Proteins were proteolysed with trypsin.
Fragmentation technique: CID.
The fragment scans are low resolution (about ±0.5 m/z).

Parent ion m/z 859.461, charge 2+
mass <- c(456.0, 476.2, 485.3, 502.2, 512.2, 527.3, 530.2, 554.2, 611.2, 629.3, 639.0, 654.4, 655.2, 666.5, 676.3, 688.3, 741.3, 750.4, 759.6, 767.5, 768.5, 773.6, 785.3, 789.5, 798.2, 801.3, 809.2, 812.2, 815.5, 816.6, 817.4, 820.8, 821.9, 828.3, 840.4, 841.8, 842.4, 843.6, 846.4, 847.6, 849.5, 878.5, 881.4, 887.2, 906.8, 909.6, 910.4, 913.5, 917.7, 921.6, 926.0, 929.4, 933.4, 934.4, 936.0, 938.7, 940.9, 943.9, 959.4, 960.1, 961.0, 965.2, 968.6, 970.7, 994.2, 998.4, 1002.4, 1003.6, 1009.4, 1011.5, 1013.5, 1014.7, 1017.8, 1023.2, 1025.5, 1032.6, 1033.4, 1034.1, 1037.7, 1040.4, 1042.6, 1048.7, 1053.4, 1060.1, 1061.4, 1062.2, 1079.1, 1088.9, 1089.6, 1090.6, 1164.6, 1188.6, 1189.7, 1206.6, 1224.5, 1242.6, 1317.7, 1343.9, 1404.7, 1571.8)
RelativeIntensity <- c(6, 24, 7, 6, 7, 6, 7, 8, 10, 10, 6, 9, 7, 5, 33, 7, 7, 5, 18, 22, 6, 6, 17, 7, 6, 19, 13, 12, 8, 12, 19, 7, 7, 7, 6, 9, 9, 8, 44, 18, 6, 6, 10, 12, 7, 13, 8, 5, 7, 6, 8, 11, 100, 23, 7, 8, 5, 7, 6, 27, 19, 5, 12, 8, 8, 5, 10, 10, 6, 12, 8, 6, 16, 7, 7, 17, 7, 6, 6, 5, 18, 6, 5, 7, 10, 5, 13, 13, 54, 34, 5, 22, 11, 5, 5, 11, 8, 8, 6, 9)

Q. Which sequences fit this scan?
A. EALSEVGVSGITVTEVK
Chance of being right: 0.99
Other candidates: none found

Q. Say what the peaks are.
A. y4 476.2 | y6 676.3 | y7 789.5 | y8 846.4 | y9 933.4 | y10 1032.6 | y11 1089.6 | y12 1188.6 | y13 1317.7 | y14 1404.7 | y15++ 759.6 | b5 530.2 | b6 629.3 | b8 785.3 | b10 929.4 | b11 1042.6 | b13 1242.6 | b16 1571.8 | b5-H2O 512.2 | b6-H2O 611.2 | b13-H2O 1224.5 | a5 502.2 | y8 iso1 847.6 | y9 iso1 934.4 | y11 iso1 1090.6 | y12 iso1 1189.7